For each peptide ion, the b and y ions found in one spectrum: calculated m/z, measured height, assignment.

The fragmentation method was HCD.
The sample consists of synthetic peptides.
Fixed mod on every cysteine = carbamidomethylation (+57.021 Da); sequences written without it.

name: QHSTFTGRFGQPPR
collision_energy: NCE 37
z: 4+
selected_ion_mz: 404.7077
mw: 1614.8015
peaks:
1. 175.12, 1.000 <y1>
2. 508.28, 0.835 <y9²⁺>
3. 369.22, 0.772 <y3>
4. 457.75, 0.565 <y8²⁺>
5. 272.17, 0.444 <y2>
6. 701.37, 0.239 <y6>
7. 554.30, 0.225 <y5>
8. 266.12, 0.180 <b2>
9. 454.20, 0.124 <b4>
10. 581.81, 0.120 <y10²⁺>
11. 353.16, 0.043 <b3>
END

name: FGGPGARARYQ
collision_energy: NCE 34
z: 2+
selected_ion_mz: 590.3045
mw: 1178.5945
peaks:
1. 435.74, 1.000 <b9²⁺>
2. 205.10, 0.477 <b2>
3. 147.08, 0.404 <y1>
4. 517.27, 0.346 <b10²⁺>
5. 537.28, 0.309 <y4>
6. 262.12, 0.308 <b3>
7. 310.14, 0.269 <y2>
8. 516.77, 0.235 <y10²⁺>
9. 459.75, 0.214 <y8²⁺>
10. 488.26, 0.202 <y9²⁺>
11. 643.33, 0.107 <b7>
12. 466.24, 0.084 <y3>
13. 487.23, 0.077 <b6>
14. 714.37, 0.045 <b8>
15. 870.47, 0.037 <b9>
16. 347.19, 0.030 <y5²⁺>
17. 1032.53, 0.023 <y10>
18. 411.22, 0.023 <y7²⁺>
19. 382.71, 0.023 <y6²⁺>
20. 764.42, 0.021 <y6>
END

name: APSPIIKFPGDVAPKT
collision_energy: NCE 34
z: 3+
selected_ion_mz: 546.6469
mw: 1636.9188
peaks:
1. 345.21, 1.000 <y3>
2. 169.10, 0.824 <b2>
3. 784.42, 0.698 <y8>
4. 691.91, 0.445 <y13²⁺>
5. 256.13, 0.363 <b3>
6. 931.49, 0.348 <y9>
7. 392.71, 0.307 <y8²⁺>
8. 416.25, 0.264 <y4>
9. 735.42, 0.256 <y14²⁺>
10. 1059.58, 0.222 <y10>
11. 586.84, 0.181 <y11²⁺>
12. 515.32, 0.178 <y5>
13. 248.16, 0.168 <y2>
14. 120.07, 0.167 <y1>
15. 687.37, 0.134 <y7>
16. 1172.67, 0.126 <y11>
17. 530.30, 0.117 <y10²⁺>
18. 466.27, 0.113 <b5>
19. 643.38, 0.093 <y12²⁺>
20. 562.31, 0.083 <b11²⁺>
21. 579.35, 0.073 <b6>
22. 630.35, 0.060 <y6>
23. 854.51, 0.050 <b8>
24. 611.85, 0.048 <b12²⁺>
25. 707.45, 0.038 <b7>
26. 783.95, 0.031 <y15²⁺>
27. 353.18, 0.031 <b4>
28. 258.16, 0.029 <y5²⁺>
29. 1222.68, 0.026 <b12>
30. 1285.75, 0.025 <y12>
31. 1123.61, 0.021 <b11>
32. 504.80, 0.019 <b10²⁺>
33. 1293.72, 0.014 <b13>
END

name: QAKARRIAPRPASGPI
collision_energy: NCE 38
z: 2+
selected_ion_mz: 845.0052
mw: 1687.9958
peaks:
1. 229.15, 1.000 <y2>
2. 541.30, 0.955 <y6>
3. 865.49, 0.839 <y9>
4. 794.45, 0.705 <y8>
5. 978.57, 0.628 <y10>
6. 779.46, 0.601 <b15²⁺>
7. 1134.67, 0.566 <y11>
8. 574.86, 0.405 <b10²⁺>
9. 555.34, 0.364 <b5>
10. 399.24, 0.307 <b4>
11. 681.41, 0.292 <y13²⁺>
12. 286.18, 0.275 <y3>
13. 645.89, 0.243 <y12²⁺>
14. 567.84, 0.243 <y11²⁺>
15. 373.21, 0.242 <y4>
16. 745.46, 0.231 <y14²⁺>
END

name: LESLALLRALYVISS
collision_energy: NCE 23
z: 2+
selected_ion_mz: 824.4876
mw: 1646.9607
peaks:
1. 671.91, 1.000 <b12²⁺>
2. 622.37, 0.711 <b11²⁺>
3. 1342.81, 0.593 <b12>
4. 1080.68, 0.487 <b10>
5. 1243.74, 0.358 <b11>
6. 306.17, 0.305 <y3>
7. 728.45, 0.262 <b13²⁺>
8. 193.08, 0.252 <y2>
9. 771.97, 0.227 <b14²⁺>
10. 568.30, 0.202 <y5>
11. 1455.89, 0.132 <b13>
12. 405.23, 0.118 <y4>
13. 540.84, 0.088 <b10²⁺>
14. 908.52, 0.069 <y8>
15. 967.59, 0.069 <b9>
16. 896.56, 0.068 <b8>
17. 627.37, 0.063 <b6>
18. 1134.69, 0.061 <y10>
19. 1205.73, 0.060 <y11>
20. 243.13, 0.058 <b2>
21. 514.29, 0.050 <b5>
22. 330.17, 0.049 <b3>
23. 1021.60, 0.046 <y9>
24. 1405.84, 0.027 <y13>
25. 443.25, 0.026 <b4>
26. 740.46, 0.023 <b7>
27. 752.42, 0.017 <y7>
28. 484.30, 0.017 <b9²⁺>
29. 106.05, 0.013 <y1>
30. 681.38, 0.011 <y6>
END

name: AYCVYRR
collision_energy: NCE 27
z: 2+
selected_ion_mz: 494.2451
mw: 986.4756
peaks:
1. 175.12, 1.000 <y1>
2. 813.37, 0.448 <b6>
3. 458.73, 0.188 <y6²⁺>
4. 395.14, 0.185 <b3>
5. 377.19, 0.168 <y5²⁺>
6. 235.11, 0.133 <b2>
END

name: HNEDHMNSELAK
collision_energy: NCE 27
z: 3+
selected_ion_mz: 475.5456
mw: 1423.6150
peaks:
1. 547.70, 1.000 <b9²⁺>
2. 317.12, 0.740 <b5²⁺>
3. 661.35, 0.559 <y6>
4. 644.29, 0.508 <y11²⁺>
5. 604.24, 0.496 <b10²⁺>
6. 633.24, 0.401 <b5>
7. 496.18, 0.389 <b4>
8. 147.11, 0.384 <y1>
9. 792.39, 0.329 <y7>
10. 439.66, 0.254 <b7²⁺>
11. 218.15, 0.193 <y2>
12. 465.23, 0.181 <y8²⁺>
13. 639.76, 0.181 <b11²⁺>
14. 547.31, 0.180 <y5>
15. 483.18, 0.146 <b8²⁺>
16. 382.64, 0.145 <b6²⁺>
17. 331.23, 0.131 <y3>
18. 522.74, 0.131 <y9²⁺>
19. 252.11, 0.119 <b2>
20. 587.26, 0.087 <y10²⁺>
21. 381.15, 0.078 <b3>
22. 396.70, 0.049 <y7²⁺>
23. 1094.40, 0.046 <b9>
24. 764.28, 0.040 <b6>
25. 460.28, 0.038 <y4>
26. 878.32, 0.027 <b7>
27. 1044.48, 0.007 <y9>
28. 1207.48, 0.007 <b10>
29. 929.45, 0.006 <y8>
END

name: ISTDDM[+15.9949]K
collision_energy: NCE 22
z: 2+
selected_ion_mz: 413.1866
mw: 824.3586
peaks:
1. 712.28, 1.000 <y6>
2. 625.25, 0.699 <y5>
3. 201.12, 0.326 <b2>
4. 294.15, 0.120 <y2>
5. 524.20, 0.083 <y4>
6. 409.18, 0.047 <y3>
7. 147.11, 0.022 <y1>
8. 532.22, 0.020 <b5>
9. 356.64, 0.016 <y6²⁺>
10. 313.13, 0.012 <y5²⁺>
11. 417.20, 0.003 <b4>
END

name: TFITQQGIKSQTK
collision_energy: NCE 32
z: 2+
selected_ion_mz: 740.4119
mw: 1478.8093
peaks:
1. 249.12, 1.000 <b2>
2. 1118.62, 0.568 <y10>
3. 761.45, 0.450 <y7>
4. 463.25, 0.383 <y4>
5. 463.26, 0.383 <b4>
6. 616.35, 0.381 <y11²⁺>
7. 559.81, 0.366 <y10²⁺>
8. 889.51, 0.288 <y8>
9. 591.35, 0.283 <y5>
10. 1231.70, 0.211 <y11>
11. 1017.57, 0.182 <y9>
12. 1017.57, 0.182 <b9>
13. 362.21, 0.180 <b3>
14. 248.16, 0.148 <y2>
15. 689.89, 0.099 <y12²⁺>
16. 704.43, 0.075 <y6>
17. 147.11, 0.072 <y1>
18. 509.29, 0.047 <y9²⁺>
19. 509.29, 0.047 <b9²⁺>
20. 719.37, 0.045 <b6>
21. 376.22, 0.038 <y3>
22. 776.39, 0.035 <b7>
23. 1333.71, 0.017 <b12>
END

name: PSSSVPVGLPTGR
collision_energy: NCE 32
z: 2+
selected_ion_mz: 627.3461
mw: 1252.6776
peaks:
1. 796.47, 1.000 <y8>
2. 430.24, 0.185 <y4>
3. 359.16, 0.144 <b4>
4. 185.09, 0.114 <b2>
5. 272.12, 0.072 <b3>
6. 600.35, 0.071 <y6>
7. 1069.60, 0.067 <y11>
8. 458.22, 0.063 <b5>
9. 1156.63, 0.059 <y12>
10. 398.74, 0.051 <y8²⁺>
11. 175.12, 0.049 <y1>
12. 895.54, 0.042 <y9>
13. 699.41, 0.041 <y7>
14. 982.57, 0.038 <y10>
15. 448.27, 0.015 <y9²⁺>
END

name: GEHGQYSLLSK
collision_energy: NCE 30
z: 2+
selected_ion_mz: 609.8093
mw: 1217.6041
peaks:
1. 516.78, 1.000 <y9²⁺>
2. 234.14, 0.450 <y2>
3. 895.49, 0.414 <y8>
4. 147.11, 0.345 <y1>
5. 324.13, 0.324 <b3>
6. 872.39, 0.196 <b8>
7. 985.47, 0.196 <b9>
8. 347.23, 0.123 <y3>
9. 187.07, 0.095 <b2>
10. 710.41, 0.090 <y6>
11. 672.27, 0.081 <b6>
12. 509.21, 0.077 <b5>
13. 1072.51, 0.056 <b10>
14. 493.24, 0.043 <b9²⁺>
END

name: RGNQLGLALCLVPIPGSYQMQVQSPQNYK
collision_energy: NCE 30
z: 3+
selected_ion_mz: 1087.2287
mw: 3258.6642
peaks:
1. 1295.73, 1.000 <b12>
2. 649.33, 0.675 <y5>
3. 810.46, 0.612 <b8>
4. 877.91, 0.597 <y15²⁺>
5. 736.36, 0.547 <y6>
6. 1196.66, 0.505 <b11>
7. 1083.57, 0.482 <b10>
8. 923.54, 0.445 <b9>
9. 1505.86, 0.384 <b14>
10. 739.42, 0.365 <b7>
11. 405.73, 0.350 <b8²⁺>
12. 1754.82, 0.348 <y15>
13. 864.42, 0.296 <y7>
14. 963.49, 0.294 <y8>
15. 462.27, 0.251 <b9²⁺>
16. 542.29, 0.250 <b10²⁺>
17. 1222.59, 0.192 <y10>
18. 1091.55, 0.177 <y9>
19. 424.22, 0.157 <y3>
20. 1964.95, 0.143 <y17>
21. 310.18, 0.132 <y2>
22. 626.34, 0.130 <b6>
23. 370.21, 0.126 <b7²⁺>
24. 569.32, 0.096 <b5>
25. 147.11, 0.088 <y1>
26. 598.83, 0.075 <b11²⁺>
27. 456.23, 0.064 <b4>
28. 313.67, 0.059 <b6²⁺>
29. 1513.71, 0.058 <y12>
30. 829.39, 0.049 <y14²⁺>
31. 1600.74, 0.047 <y13>
32. 552.28, 0.045 <y4>
33. 1350.65, 0.045 <y11>
34. 696.89, 0.043 <b13²⁺>
END

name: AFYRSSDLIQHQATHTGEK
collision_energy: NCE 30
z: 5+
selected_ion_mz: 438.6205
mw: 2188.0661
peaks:
1. 434.22, 1.000 <y4>
2. 147.11, 0.797 <y1>
3. 504.75, 0.646 <y9²⁺>
4. 333.18, 0.638 <y3>
5. 571.28, 0.510 <y5>
6. 219.11, 0.405 <b2>
7. 871.43, 0.333 <y8>
8. 743.37, 0.332 <y7>
9. 551.27, 0.244 <y15³⁺>
10. 625.32, 0.119 <y11²⁺>
11. 454.91, 0.108 <y12³⁺>
12. 276.16, 0.102 <y2>
13. 603.31, 0.083 <y16³⁺>
14. 417.21, 0.082 <y11³⁺>
15. 493.25, 0.074 <y13³⁺>
END